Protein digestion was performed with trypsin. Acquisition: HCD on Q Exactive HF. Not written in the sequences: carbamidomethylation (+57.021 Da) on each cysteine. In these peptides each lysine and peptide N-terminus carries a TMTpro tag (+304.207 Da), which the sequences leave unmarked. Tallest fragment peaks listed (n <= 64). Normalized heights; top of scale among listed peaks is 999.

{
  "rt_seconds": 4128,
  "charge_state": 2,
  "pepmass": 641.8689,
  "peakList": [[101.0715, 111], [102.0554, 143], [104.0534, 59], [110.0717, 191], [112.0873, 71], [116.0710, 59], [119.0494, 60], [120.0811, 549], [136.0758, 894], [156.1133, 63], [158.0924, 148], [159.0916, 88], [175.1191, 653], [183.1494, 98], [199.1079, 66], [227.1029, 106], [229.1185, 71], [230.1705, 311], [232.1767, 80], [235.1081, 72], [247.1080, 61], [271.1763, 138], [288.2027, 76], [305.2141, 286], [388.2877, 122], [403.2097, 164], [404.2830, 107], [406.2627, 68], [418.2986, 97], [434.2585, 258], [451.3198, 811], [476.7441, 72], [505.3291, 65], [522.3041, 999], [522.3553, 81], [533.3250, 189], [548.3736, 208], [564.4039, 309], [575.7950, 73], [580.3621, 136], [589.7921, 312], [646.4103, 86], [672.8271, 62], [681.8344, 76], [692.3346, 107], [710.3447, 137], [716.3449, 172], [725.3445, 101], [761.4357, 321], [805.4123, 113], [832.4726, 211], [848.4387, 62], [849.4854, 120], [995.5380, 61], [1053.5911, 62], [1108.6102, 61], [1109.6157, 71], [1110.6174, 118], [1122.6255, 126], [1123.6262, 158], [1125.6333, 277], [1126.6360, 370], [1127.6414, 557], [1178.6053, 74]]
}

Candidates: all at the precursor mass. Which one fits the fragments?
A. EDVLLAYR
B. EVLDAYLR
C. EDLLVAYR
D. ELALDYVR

B.

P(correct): 99%
Marked peaks: y1+ at 175.1191 | y2+ at 288.2027 | y4+ at 522.3041 | y7+ at 849.4854 | b1+ at 434.2585 | b2+ at 533.3250 | b3+ at 646.4103 | b4+ at 761.4357 | b5+ at 832.4726 | b6+ at 995.5380 | b7+ at 1108.6102 | y1-NH3+ at 158.0924 | y2-NH3+ at 271.1763 | a1+ at 406.2627 | a2+ at 505.3291 | immonium E at 102.0554 | immonium R-NH3 at 112.0873 | immonium Y at 136.0758 | whole tag at 305.2141 | b7+ iso1 at 1109.6157